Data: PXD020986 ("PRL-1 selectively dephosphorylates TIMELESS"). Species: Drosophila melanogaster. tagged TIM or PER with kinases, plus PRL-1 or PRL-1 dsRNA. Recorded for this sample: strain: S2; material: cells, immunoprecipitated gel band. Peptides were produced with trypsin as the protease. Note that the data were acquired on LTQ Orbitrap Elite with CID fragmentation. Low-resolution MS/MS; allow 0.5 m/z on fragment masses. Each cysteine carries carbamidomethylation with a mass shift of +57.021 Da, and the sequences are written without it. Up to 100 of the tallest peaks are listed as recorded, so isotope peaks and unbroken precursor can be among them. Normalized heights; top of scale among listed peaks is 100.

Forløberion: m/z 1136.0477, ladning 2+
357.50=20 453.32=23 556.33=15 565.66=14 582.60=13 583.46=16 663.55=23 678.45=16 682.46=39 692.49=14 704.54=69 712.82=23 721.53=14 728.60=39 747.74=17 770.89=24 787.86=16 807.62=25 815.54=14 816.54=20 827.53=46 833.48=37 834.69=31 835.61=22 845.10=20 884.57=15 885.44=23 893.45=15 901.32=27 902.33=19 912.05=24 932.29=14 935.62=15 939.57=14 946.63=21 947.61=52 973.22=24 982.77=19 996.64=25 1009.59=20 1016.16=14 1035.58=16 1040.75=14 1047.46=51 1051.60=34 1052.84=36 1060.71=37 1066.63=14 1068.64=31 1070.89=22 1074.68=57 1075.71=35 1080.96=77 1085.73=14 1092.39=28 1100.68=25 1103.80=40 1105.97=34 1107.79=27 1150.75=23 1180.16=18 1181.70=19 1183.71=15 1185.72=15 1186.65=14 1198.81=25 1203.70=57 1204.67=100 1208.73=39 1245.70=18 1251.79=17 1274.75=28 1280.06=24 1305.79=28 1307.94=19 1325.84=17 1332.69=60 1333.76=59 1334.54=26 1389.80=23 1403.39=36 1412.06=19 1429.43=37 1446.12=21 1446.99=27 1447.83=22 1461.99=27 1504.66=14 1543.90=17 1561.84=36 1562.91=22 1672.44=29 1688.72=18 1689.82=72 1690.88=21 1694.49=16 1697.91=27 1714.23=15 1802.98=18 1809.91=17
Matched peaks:
b4-NH3	453.32
b5	583.46
y6	704.54
y7	833.48
y14 2+	845.10
b8	939.57
y8	946.63
b9-NH3	1051.60
b9	1068.64
y9	1074.68
y9 isotope	1075.71
y10	1203.70
b11	1325.84
y11	1332.69
y11 isotope	1333.76
Best candidate: LELNIQDLEEQLEEEEAAR
Confidence in the match: secure, 99%
Mods: none
Formula: C95H155N25O39
Theoretical neutral mass: 2270.0914 Da
Precursor error: -4.6 ppm
Share of listed intensity explained: 20%
Backbone bonds with an ion: 7 of 18
Order not fixed by the main ion series: L1-I5, Q6-L8, E14-R19